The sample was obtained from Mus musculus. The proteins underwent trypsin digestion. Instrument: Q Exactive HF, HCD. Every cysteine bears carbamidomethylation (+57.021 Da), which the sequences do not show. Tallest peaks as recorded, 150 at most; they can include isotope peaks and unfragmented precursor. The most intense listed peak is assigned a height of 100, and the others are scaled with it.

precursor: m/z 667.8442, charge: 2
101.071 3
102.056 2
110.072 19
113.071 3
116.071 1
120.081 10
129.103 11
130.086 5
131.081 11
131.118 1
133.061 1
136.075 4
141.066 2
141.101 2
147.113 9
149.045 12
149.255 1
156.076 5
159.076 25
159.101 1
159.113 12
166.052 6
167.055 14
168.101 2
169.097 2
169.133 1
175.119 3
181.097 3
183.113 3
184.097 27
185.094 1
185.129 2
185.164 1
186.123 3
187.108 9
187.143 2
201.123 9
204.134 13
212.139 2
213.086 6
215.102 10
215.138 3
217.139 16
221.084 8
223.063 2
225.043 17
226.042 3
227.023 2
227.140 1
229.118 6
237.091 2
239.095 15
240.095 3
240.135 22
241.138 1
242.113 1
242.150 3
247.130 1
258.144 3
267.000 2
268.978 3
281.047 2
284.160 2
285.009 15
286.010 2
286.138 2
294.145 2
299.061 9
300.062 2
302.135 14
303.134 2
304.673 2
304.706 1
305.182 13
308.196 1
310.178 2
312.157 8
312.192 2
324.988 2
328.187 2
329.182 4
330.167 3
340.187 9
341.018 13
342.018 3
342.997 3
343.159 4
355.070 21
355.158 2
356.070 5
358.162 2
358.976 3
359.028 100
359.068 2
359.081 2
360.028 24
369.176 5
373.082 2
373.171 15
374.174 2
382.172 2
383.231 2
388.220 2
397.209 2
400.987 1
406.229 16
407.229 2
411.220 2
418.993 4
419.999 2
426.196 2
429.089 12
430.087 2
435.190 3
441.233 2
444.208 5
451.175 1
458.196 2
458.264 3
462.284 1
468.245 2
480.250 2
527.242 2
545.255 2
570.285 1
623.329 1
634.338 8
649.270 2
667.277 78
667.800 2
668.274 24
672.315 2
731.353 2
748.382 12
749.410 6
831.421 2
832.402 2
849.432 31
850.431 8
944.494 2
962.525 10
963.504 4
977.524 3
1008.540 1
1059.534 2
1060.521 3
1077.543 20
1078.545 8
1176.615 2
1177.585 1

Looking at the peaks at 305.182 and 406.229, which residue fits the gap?
The gap is 101.047, which matches threonine (T), residue mass 101.048.

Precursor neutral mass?
1333.674 Da. Working: subtract the proton mass 1.00728 from the m/z, then multiply by 2.

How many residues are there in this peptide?
12 residues.

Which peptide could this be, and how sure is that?
ASVDLTNK[Succinyl]TTGK - 90%

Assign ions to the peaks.
* 129.10 = y1-H2O+
* 130.09 = y1-NH3+
* 131.08 = a2+
* 141.07 = b2-H2O+
* 147.11 = y1+
* 159.08 = b2+
* 186.12 = y2-H2O+
* 187.11 = y2-NH3+
* 204.13 = y2+
* 240.14 = b3-H2O+
* 241.14 = b3-H2O+ M+1
* 258.14 = b3+
* 302.14 = int(SVD)
* 305.18 = y3+
* 312.16 = int(DLT-H2O)
* 328.19 = int(VDL)
* 329.18 = int(LTN)
* 330.17 = int(DLT)
* 355.16 = b4-H2O+
* 373.17 = b4+
* 374.17 = b4+ M+1
* 388.22 = y4-H2O+
* 406.23 = y4+
* 407.23 = y4+ M+1
* 426.20 = int(TNK[Succinyl]-H2O)
* 444.21 = int(TNK[Succinyl])
* 468.25 = b5-H2O+
* 545.26 = int(TNK[Succinyl]T)
* 634.34 = y5+
* 731.35 = y6-NH3+
* 748.38 = y6+
* 831.42 = y7-H2O+
* 832.40 = y7-NH3+
* 849.43 = y7+
* 850.43 = y7+ M+1
* 1059.53 = y9-H2O+
* 1060.52 = y9-NH3+
* 1077.54 = y9+
* 1078.55 = y9+ M+1
* 1176.62 = y10+

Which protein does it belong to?
Acyl-coenzyme A thioesterase 13 (Acot13, Q9CQR4), residues 116 to 127.

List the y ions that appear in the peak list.
y1, y2, y3, y4, y5, y6, y7, y9 and y10.

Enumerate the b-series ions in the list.
b2, b3 and b4.

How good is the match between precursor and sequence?
Error +1.0 ppm vs. calculated m/z 667.8435.